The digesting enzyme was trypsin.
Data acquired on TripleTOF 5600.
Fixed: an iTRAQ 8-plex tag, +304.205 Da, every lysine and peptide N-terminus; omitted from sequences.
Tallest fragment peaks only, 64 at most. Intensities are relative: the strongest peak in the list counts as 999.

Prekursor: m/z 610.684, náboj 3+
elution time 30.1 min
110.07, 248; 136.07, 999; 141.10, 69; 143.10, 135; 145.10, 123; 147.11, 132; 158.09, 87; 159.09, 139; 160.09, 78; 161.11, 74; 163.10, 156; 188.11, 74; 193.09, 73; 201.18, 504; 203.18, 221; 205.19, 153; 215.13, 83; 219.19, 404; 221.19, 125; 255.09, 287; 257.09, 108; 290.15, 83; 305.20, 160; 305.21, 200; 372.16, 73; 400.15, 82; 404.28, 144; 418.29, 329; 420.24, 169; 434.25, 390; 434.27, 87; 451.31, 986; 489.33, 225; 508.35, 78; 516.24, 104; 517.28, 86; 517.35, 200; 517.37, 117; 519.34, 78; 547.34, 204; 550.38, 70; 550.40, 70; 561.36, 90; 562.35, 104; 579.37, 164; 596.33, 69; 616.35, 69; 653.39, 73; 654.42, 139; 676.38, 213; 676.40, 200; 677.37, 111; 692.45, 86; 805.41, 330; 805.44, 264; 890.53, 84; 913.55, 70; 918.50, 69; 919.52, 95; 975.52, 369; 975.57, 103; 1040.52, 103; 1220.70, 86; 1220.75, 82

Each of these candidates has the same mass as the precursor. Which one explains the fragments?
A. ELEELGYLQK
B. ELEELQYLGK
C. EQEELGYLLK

The answer is A.

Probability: 0.99
Annotated peaks: 136.07 immonium Y, 434.25 b1, 451.31 y1, 519.34 a2, 547.34 b2, 561.36 y2-18, 562.35 y2-17, 579.37 y2, 676.38 b3, 692.45 y3, 805.44 b4, 918.50 b5, 975.52 b6